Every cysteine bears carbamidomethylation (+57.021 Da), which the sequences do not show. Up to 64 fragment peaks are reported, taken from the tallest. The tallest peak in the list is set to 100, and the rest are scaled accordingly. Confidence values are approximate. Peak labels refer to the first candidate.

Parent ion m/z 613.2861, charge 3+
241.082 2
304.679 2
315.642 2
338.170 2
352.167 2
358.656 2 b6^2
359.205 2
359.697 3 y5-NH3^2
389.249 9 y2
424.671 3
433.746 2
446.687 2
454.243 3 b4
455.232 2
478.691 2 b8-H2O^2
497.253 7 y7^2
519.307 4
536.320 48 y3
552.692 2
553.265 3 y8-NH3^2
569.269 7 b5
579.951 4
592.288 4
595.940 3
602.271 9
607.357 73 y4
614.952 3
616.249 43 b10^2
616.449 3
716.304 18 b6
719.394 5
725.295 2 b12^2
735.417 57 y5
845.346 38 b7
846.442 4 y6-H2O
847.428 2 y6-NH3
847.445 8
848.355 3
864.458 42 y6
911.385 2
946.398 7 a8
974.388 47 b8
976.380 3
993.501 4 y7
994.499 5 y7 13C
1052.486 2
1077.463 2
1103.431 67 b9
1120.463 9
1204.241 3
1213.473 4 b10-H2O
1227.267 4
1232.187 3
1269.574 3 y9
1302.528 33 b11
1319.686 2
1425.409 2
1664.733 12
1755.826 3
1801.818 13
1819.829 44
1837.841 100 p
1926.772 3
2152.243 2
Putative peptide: RPAEDM[+15.9949]EEEQAFK[+86.0368]R [fairly high, 90%]
Mods: oxidation on M6 and hydroxyisobutyrylation on K13 | Monoisotopic mass: 1836.8312 Da | Share of listed intensity explained: 78% | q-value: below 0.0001 | Species: Mus musculus | Neutral mass: 1836.836 Da | Order taken from the database: R1-E4, K13-R14

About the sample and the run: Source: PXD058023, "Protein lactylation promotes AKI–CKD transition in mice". The origin of the sample is Mus musculus. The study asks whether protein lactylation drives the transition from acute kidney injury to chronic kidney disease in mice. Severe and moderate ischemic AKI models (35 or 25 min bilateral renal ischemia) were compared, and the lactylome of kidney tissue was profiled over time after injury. Sample details: material: kidney. The peptides come from proteins digested with trypsin. Mass spectrometer: timsTOF Pro. These are deconvoluted peaks, so an ion of higher charge, the precursor included, can appear at its 1+ m/z.